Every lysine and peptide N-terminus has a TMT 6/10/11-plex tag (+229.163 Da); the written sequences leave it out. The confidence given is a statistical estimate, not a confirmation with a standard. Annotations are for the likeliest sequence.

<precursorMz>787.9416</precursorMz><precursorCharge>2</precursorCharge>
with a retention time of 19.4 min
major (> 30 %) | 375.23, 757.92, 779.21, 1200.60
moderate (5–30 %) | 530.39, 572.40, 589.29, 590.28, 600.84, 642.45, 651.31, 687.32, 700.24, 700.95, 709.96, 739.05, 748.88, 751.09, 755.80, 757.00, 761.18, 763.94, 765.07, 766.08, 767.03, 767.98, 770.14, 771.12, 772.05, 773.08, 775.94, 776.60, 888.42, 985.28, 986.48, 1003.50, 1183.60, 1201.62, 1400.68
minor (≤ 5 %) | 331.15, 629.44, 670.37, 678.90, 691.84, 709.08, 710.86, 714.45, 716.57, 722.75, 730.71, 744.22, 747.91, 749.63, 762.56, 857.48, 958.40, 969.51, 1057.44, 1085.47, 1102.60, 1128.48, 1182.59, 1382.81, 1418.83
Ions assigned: 375.23 [y(3)] | 589.29 [y(5)] | 888.42 [y(8)] | 1003.50 [y(9)] | 572.40 [b(3)] | 687.32 [b(4)] | 857.48 [b(6)] | 986.48 [b(7)] | 1085.47 [b(8)] | 1200.60 [b(9)] | 600.84 [b(9)^2+] | 651.31 [b(10)^2+] | 1400.68 [b(11)] | 700.95 [b(11)^2+] | 700.24 [y(6)-H2O] | 670.37 [b(4)-NH3] | 969.51 [b(7)-NH3] | 1182.59 [b(9)-H2O] | 1183.60 [b(9)-NH3] | 1382.81 [b(11)-H2O] | 779.21 [precursor-H2O^2+] | 590.28 [y(5) isotope] | 1201.62 [b(9) isotope]
Proposed sequence: SVRDVAEVDTVR
Certainty: secure, 99%
Chemical formula: C63[13C]4H116N19[15N]O23
Error: +3.8 ppm
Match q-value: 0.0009
Protein: Plectin (PLEC, Q15149)
Protein's organism: Homo sapiens
Measured neutral mass: 1573.869 Da

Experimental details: In terms of species, the sample is from Homo sapiens. Digested with trypsin. Setup: Orbitrap Fusion Lumos, CID. MS2 resolution: low (0.5 m/z tolerance).